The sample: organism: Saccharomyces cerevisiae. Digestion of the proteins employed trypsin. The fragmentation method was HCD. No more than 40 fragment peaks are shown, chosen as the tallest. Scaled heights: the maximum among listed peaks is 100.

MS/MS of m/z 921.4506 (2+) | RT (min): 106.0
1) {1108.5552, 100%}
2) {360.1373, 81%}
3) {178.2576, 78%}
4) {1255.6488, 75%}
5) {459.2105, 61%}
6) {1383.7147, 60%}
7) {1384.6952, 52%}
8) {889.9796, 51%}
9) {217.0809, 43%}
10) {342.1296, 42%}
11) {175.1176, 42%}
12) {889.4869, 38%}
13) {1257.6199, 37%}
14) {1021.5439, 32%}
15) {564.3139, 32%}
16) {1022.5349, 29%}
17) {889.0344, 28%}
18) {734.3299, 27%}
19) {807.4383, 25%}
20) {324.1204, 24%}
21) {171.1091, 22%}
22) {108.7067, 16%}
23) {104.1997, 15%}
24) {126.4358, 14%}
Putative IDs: {"(+42.01)-TTDVQFSSQEIELFR": "99%"}
Calculated monoisotopic mass: 1840.8843 Da
Intensity explained: 58%
Bonds covered: 7 of 14
Precursor neutral mass: 1840.887 Da
Order not fixed by the main ion series: T1-D3, S8-I11, E12-F14
Peak assignments: 1108.56 [y9], 360.14 [b3], 1255.65 [y10], 459.21 [b4], 1383.71 [y11], 217.08 [internal TD], 342.13 [b3-H2O], 175.12 [y1], 1021.54 [y8], 564.31 [y4], 734.33 [b6]